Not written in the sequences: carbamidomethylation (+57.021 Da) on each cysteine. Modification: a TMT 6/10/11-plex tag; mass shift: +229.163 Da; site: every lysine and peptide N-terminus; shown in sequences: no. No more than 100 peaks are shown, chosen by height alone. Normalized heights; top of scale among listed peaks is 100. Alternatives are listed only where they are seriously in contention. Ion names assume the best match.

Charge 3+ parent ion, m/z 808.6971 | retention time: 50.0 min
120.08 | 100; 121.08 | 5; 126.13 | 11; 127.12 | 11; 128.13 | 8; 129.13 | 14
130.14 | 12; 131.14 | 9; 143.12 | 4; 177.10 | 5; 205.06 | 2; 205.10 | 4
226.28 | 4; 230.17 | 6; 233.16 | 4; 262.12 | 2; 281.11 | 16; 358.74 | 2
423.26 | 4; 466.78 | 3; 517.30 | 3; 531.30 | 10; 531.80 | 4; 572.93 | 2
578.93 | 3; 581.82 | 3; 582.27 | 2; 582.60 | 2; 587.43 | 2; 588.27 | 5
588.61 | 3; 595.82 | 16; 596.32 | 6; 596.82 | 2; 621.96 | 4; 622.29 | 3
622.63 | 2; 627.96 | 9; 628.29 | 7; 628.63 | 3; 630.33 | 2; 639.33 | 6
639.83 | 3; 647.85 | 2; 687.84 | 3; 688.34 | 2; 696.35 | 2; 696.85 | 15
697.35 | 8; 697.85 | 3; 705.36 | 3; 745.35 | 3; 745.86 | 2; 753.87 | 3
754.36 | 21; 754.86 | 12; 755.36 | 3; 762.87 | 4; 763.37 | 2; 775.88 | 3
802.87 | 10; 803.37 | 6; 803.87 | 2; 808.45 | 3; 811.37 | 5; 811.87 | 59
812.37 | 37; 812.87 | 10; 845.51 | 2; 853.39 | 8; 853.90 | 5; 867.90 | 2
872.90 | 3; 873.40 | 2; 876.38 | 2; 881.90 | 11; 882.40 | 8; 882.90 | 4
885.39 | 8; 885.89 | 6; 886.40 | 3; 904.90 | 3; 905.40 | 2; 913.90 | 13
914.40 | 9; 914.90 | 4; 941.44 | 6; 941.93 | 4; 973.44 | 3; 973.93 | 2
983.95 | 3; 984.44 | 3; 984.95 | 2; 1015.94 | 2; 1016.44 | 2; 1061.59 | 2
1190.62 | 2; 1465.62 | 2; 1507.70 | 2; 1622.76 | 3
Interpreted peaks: 281.11: y2, 587.43: b1, 358.74: b2^2, 845.51: b3, 423.26: b3^2, 466.78: b4^2, 1061.59: b5, 531.30: b5^2, 1190.62: b6, 595.82: b6^2, 639.33: b7^2, 696.85: b8^2, 1507.70: b9, 754.36: b9^2, 1622.76: b10, 811.87: b10^2, 885.39: b11^2, 913.90: b12^2, 1015.94: b14^2, 630.33: b7-H2O^2, 687.84: b8-H2O^2, 745.35: b9-H2O^2, 802.87: b10-H2O^2, 876.38: b11-H2O^2, 904.90: b12-H2O^2, 177.10: int(GF-CO), 205.06: int(M(+15.99)G), 205.10: int(GF), 262.12: int(GFG), 120.08: imm. F, 230.17: intact tag, 126.13: reporter, 127.12: reporter, 128.13: reporter, 129.13: reporter, 130.14: reporter, 131.14: reporter, 121.08: imm. F iso1, 531.80: b5^2 iso1, 596.32: b6^2 iso1, 596.82: b6^2 iso2, 639.83: b7^2 iso1, 688.34: b8-H2O^2 iso1, 697.35: b8^2 iso1, 697.85: b8^2 iso2, 745.86: b9-H2O^2 iso1, 754.86: b9^2 iso1, 755.36: b9^2 iso2, 803.37: b10-H2O^2 iso1, 803.87: b10-H2O^2 iso2, 812.37: b10^2 iso1, 812.87: b10^2 iso2, 885.89: b11^2 iso1, 886.40: b11^2 iso2, 905.40: b12-H2O^2 iso1, 914.40: b12^2 iso1, 914.90: b12^2 iso2, 1016.44: b14^2 iso1
Putative peptide: KEESEESDDDM(+15.99)GFGLFD
Probability: 99%
Alternative assignments: -
Mods: oxidation on M11 | Precursor error: -1.4 ppm | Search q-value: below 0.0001 | Neutral mass: 2423.069 Da

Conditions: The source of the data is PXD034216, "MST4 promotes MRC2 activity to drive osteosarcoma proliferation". organism=Homo sapiens. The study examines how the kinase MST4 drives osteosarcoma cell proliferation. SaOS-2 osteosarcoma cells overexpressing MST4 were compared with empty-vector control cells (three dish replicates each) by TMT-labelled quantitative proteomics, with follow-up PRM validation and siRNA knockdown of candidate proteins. Sample conditions: strain: SaOS-2; material: osteosarcoma cells; tmt mix: MST4 overexpression and empty vector control, three replicates each. Digestion of the proteins employed trypsin. Mass spectrometer: Orbitrap Fusion. Fragmentation method: HCD.